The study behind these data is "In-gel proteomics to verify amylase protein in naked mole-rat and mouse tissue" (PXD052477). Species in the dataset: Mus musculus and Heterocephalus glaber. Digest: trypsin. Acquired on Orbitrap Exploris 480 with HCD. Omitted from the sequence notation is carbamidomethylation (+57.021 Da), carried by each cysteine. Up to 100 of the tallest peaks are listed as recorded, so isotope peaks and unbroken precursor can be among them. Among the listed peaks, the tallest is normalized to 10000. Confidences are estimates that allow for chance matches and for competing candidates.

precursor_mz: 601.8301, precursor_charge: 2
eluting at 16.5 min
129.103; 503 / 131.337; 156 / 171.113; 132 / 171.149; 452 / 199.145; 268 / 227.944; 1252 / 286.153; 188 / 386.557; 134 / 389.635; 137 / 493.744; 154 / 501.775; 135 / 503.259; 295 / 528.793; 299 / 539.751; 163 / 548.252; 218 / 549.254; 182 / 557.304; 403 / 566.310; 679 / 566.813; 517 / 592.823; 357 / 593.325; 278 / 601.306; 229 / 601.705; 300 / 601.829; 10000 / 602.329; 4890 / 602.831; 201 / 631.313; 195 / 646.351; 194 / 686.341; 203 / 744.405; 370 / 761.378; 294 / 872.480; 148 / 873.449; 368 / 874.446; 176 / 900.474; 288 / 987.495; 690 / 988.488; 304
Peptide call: VVSRDETIRGA
Certainty: confident
Modified residues: none
Monoisotopic mass: 1201.6415 Da
Matched intensity: 72%
Cleavages seen: 6 of 10
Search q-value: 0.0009
Matched peaks:
ion	m/z
prec²⁺	601.83
prec²⁺ iso1	602.33
a2	171.15
b5	557.30
prec-H2O²⁺	592.82
b9²⁺	528.79
y7	761.38
b8	900.47
prec-H2O²⁺ iso1	593.33
b2	199.15
b6	686.34
prec²⁺ iso2	602.83
y6	646.35
y3-NH3	286.15
a8	872.48